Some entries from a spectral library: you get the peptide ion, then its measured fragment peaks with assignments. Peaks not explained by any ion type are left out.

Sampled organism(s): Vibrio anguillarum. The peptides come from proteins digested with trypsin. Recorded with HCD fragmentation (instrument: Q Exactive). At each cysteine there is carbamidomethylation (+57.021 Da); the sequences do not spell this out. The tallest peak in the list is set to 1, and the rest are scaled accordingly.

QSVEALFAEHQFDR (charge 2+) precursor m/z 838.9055
mz: 120.081, i: 0.418, id: imm F
mz: 173.092, i: 0.177, id: internal-EA-CO
mz: 175.119, i: 0.892, id: y1
mz: 188.103, i: 0.237, id: a2
mz: 198.087, i: 0.978, id: b2-H2O
mz: 199.072, i: 0.167, id: b2-NH3
mz: 201.087, i: 0.283, id: internal-EA
mz: 201.123, i: 0.228, id: internal-VE-CO
mz: 216.098, i: 0.748, id: b2
mz: 229.118, i: 0.415, id: internal-VE
mz: 273.119, i: 0.478, id: y2-NH3
mz: 297.156, i: 0.497, id: b3-H2O
mz: 298.139, i: 0.472, id: b3-NH3
mz: 300.155, i: 0.348, id: internal-VEA
mz: 315.166, i: 0.302, id: b3
mz: 316.149, i: 0.158, id: internal-SVE
mz: 387.188, i: 0.215, id: internal-SVEA
mz: 426.199, i: 0.395, id: b4-H2O
mz: 427.182, i: 0.474, id: b4-NH3
mz: 437.215, i: 0.249, id: y3
mz: 497.236, i: 0.346, id: b5-H2O
mz: 498.219, i: 0.464, id: b5-NH3
mz: 525.245, i: 0.190, id: y8^2
mz: 565.273, i: 0.241, id: y4
mz: 617.303, i: 0.162, id: y10^2
mz: 702.331, i: 0.699, id: y5
mz: 829.901, i: 0.285, id: precursor-H2O^2
mz: 830.400, i: 0.376, id: precursor-NH3^2
mz: 831.377, i: 0.390, id: y6
mz: 902.413, i: 0.803, id: y7
mz: 1049.482, i: 1.000, id: y8
mz: 1162.565, i: 0.517, id: y9
mz: 1233.600, i: 0.363, id: y10
mz: 1362.643, i: 0.270, id: y11
Match probability: 99%